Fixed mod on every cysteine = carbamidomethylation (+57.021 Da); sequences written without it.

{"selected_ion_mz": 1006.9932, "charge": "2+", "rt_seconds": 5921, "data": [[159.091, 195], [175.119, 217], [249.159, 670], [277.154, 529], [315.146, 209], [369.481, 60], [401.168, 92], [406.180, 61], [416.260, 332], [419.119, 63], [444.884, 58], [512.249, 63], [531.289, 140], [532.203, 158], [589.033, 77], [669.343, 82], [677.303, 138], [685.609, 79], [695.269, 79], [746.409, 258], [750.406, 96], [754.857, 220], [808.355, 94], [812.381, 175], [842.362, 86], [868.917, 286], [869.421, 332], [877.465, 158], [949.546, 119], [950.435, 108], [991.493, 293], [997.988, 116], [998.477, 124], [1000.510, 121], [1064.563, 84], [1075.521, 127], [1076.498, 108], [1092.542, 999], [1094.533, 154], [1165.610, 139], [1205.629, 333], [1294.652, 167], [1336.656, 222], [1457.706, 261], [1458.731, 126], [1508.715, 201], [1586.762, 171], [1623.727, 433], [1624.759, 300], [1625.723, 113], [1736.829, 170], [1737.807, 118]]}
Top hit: IYIDGDMITNMSKDQLR (near certain)
Elemental formula: C85H141N23O29S2
Calculated mass: 2011.9707 Da
Mass error: +0.6 ppm
Cleavages seen: 13 of 16
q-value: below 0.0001
Protein: Quaternary amine transport ATP-binding protein (BATR1942_20135, A0ABM5M468)
Position in protein: 90-106
Organism: Bacillus atrophaeus
Observed mass: 2011.972 Da
Annotated peaks:
  175.119 y1+
  249.159 a2+
  277.154 b2+
  401.168 IDGD internal
  416.260 y3+
  419.119 DGDM internal
  531.289 y4+
  677.303 b6+
  746.409 y6+
  754.857 y13++
  808.355 b7+
  812.381 y14++
  868.917 y15++
  869.421 y15++ 13C
  877.465 y7+
  950.435 y16++
  991.493 y8+
  997.988 p-H2O++
  998.477 p-NH3++
  1075.521 y9-NH3+
  1092.542 y9+
  1205.629 y10+
  1336.656 y11+
  1508.715 y13+
  1623.727 y14+
  1736.829 y15+
Probable co-eluting peptide: GAWLEYETDAKDVVYVR [z=2] - b3+ 315.146, y8+ 949.546, y9+ 1064.563, y10+ 1165.610, y11+ 1294.652, y13+ 1586.762

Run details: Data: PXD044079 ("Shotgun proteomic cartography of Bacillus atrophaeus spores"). Organism of origin: Bacillus atrophaeus ATCC 9372. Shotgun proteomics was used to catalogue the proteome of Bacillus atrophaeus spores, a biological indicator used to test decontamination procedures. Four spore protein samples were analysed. Recorded for this sample: strain: ATCC 9372; material: spores; extract: SDS-PAGE single band, trypsin digest. The proteins underwent trypsin digestion. Mass spectrometer: Q Exactive HF.